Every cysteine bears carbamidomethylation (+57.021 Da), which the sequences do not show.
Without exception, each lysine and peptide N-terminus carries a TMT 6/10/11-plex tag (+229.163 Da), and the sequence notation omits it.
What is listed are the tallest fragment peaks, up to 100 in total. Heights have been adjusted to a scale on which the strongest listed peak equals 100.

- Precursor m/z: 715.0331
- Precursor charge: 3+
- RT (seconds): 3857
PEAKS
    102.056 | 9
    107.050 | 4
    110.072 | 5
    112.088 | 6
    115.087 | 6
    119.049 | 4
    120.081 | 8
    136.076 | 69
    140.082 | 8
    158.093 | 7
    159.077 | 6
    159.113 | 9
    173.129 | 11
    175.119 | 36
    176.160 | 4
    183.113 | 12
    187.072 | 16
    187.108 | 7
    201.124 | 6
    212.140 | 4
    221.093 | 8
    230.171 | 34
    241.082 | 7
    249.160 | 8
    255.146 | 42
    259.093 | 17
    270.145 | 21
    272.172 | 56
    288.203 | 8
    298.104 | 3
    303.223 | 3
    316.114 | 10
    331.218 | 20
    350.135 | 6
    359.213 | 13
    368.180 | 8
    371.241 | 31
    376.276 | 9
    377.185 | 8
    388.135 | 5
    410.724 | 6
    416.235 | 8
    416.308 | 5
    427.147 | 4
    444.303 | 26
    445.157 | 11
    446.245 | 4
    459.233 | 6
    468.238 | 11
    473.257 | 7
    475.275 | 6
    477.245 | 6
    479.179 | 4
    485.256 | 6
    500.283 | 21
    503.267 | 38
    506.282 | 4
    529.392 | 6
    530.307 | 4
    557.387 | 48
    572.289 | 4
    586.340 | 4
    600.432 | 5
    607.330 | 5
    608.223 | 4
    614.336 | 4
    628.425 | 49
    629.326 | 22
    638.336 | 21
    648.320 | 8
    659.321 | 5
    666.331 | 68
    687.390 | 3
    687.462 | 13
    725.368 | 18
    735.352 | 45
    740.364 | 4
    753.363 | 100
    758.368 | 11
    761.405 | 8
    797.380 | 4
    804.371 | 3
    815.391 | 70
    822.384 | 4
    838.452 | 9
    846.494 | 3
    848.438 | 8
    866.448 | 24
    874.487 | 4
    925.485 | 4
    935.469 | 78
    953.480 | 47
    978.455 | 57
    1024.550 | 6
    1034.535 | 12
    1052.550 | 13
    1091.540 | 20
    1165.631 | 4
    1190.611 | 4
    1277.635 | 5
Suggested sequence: EGSYSISVLYGEEEVPR (0.99)
Modified residues: only the fixed ones | Chemical formula: C92[13C]4H148N21[15N]O33 | Error: +4.2 ppm | Bond coverage: 16 of 16 | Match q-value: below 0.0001 | Protein match: Filamin-A (Flna, Q8BTM8)
Fragment matches: b5 (753.363); b7-H2O (935.469); y7 (815.391); Imm-Y (136.076); b4 (666.331); y8 (978.455); y2 (272.172); b7 (953.480); b5-H2O (735.352); y2-NH3 (255.146); b3 (503.267); y1 (175.119); cleaved tag (230.171); y3 (371.241); b6 (866.448); y5 (629.326); y4 (500.283); a4 (638.336); a1 (331.218); y9 (1091.540); a5 (725.368); internal-EE (259.093); internal-GE (187.072); b1 (359.213); b8 (1052.550); internal-SI-H2O (183.113); b8-H2O (1034.535); internal-GEEE (445.157); y6 (758.368); internal-SI-CO (173.129); internal-GEE (316.114); a6 (838.452); internal-SV-CO (159.113); Imm-E (102.056); internal-YG (221.093); b2 (416.235); b4-H2O (648.320); b6-H2O (848.438); internal-EE-H2O (241.082); y1-NH3 (158.093); internal-SV (187.108); internal-SI (201.124); internal-YGE (350.135); b3-H2O (485.256); a3 (475.275); Imm-R-NH3 (112.088); internal-GE-CO (159.077); a8 (1024.550); internal-EEE (388.135); y11 (1277.635); y6-H2O (740.364); y10 (1190.611); internal-YGEE (479.179); b9 (1165.631); a7 (925.485); y7-H2O (797.380); internal-GEE-H2O (298.104)

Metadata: Sample organism: Mus musculus. Experimental condition: material: skeletal muscle. Digestion was done with trypsin. Instrument for these spectra: Q Exactive HF.